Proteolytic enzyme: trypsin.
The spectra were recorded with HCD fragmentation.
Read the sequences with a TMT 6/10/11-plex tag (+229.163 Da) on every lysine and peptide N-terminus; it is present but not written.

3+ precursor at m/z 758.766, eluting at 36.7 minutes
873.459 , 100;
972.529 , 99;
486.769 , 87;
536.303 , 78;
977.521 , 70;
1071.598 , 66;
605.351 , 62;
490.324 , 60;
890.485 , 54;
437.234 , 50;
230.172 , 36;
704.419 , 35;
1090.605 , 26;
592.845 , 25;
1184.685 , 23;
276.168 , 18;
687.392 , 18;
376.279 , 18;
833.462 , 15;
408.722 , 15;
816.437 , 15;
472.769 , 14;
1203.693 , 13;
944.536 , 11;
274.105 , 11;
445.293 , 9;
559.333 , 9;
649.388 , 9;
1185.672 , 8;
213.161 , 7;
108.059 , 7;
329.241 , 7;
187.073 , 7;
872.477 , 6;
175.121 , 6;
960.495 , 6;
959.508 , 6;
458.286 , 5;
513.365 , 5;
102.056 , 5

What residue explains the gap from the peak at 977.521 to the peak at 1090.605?
The distance between the peaks is 113.084, which fits the residue mass of leucine or isoleucine (L/I), 113.084.

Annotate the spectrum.
immonium E 102.06
int EG 187.07
int VL 213.16
intact tag 230.17
int SGE 274.11
b1 329.24
y1 376.28
y5-NH3++ 408.72
y6-NH3++ 437.23
b2 458.29
y2 490.32
b3 559.33
y3 605.35
b4 687.39
y4 704.42
b5 816.44
y5 833.46
y6-H2O 872.48
b6 873.46
y6 890.49
a7 944.54
y7-H2O 959.51
y7-NH3 960.50
b7 972.53
y7 977.52
b8 1071.60
y8 1090.61
b9 1184.69
y9-H2O 1185.67
y9 1203.69

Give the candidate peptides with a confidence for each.
VETQEGVVLLSGEVDNK [0.99]